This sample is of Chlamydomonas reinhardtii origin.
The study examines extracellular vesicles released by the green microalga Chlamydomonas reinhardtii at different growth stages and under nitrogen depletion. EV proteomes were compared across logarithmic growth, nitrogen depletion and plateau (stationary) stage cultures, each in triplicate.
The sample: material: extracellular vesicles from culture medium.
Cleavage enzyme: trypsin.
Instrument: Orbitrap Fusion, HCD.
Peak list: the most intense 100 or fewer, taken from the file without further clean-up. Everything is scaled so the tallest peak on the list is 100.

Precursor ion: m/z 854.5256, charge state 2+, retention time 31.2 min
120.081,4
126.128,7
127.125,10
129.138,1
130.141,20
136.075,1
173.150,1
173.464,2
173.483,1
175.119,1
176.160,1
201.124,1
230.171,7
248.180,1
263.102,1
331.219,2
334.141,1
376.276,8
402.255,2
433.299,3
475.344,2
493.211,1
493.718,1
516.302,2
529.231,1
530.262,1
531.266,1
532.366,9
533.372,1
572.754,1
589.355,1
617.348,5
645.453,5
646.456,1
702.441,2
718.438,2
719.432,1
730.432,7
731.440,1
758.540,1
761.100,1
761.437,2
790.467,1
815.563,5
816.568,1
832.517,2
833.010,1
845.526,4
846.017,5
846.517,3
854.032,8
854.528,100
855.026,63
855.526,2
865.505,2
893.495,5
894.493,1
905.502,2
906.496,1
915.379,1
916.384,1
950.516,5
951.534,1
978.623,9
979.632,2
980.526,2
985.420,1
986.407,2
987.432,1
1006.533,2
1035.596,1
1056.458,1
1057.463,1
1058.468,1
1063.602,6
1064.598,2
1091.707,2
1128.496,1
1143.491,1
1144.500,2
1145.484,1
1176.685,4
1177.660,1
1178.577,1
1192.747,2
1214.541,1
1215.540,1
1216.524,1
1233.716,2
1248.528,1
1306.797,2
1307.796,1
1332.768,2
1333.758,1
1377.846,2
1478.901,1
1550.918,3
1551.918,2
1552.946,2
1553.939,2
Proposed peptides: {"(tmt)-TANTIYGIIGVK(tmt)": 0.99}
Modified residues: a TMT 6/10/11-plex tag on the N-terminus and a TMT 6/10/11-plex tag on K12
Chemical formula: C73[13C]8H136N16[15N]2O21
Theoretical neutral mass: 1707.0337 Da
Bond coverage: 11 of 11
Source protein: Small ribosomal subunit protein uS3c (rps3, Q08365)
Protein positions: 691-702
Observed mass: 1707.037 Da
Identified fragments: 126.128 reporter; 127.125 reporter; 129.138 reporter; 130.141 reporter; 136.075 imm Y; 230.171 cleaved tag; 331.219 b1; 376.276 y1; 402.255 b2; 475.344 y2; 516.302 b3; 532.366 y3; 533.372 y3 iso1; 589.355 a4; 617.348 b4; 645.453 y4; 646.456 y4 iso1; 702.441 a5; 730.432 b5; 731.440 b5 iso1; 758.540 y5; 815.563 y6; 816.568 y6 iso1; 845.526 parent-H2O++; 846.017 parent-NH3++; 846.517 parent-NH3++ iso1; 854.528 parent++; 855.026 parent++ iso1; 855.526 parent++ iso2; 865.505 a6; 893.495 b6; 894.493 b6 iso1; 950.516 b7; 978.623 y7; 979.632 y7 iso1; 1063.602 b8; 1064.598 b8 iso1; 1091.707 y8; 1176.685 b9; 1192.747 y9; 1233.716 b10; 1306.797 y10; 1307.796 y10 iso1; 1332.768 b11; 1377.846 y11